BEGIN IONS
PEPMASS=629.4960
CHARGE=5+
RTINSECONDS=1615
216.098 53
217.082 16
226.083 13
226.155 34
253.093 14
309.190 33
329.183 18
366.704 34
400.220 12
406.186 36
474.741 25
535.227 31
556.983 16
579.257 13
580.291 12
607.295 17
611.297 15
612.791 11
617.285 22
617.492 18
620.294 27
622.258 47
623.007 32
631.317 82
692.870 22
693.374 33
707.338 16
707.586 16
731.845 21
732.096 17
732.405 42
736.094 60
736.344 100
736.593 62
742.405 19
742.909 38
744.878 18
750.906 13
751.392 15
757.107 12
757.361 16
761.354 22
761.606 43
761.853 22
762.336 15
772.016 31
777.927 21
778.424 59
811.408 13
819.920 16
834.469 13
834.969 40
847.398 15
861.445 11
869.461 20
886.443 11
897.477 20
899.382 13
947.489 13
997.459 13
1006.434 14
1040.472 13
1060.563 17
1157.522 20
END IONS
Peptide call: TTDVSTPKPAVIHEC(+57.02)AEEDDSEN(+0.98)GEKKR
Certainty: 0.55
Other candidates: anything else (confidence 0.45)
Matched peaks:
y6 732.41
y6^2 366.70
y5^2 309.19
y20^3 772.02
y8^2 474.74
y20^2 1157.52
y7 861.45

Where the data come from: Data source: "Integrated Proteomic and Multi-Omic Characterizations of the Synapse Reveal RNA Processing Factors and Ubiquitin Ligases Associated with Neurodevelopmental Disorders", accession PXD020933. The study's record names Homo sapiens and Mus musculus. Protease used: trypsin. Measured on Q Exactive (HCD).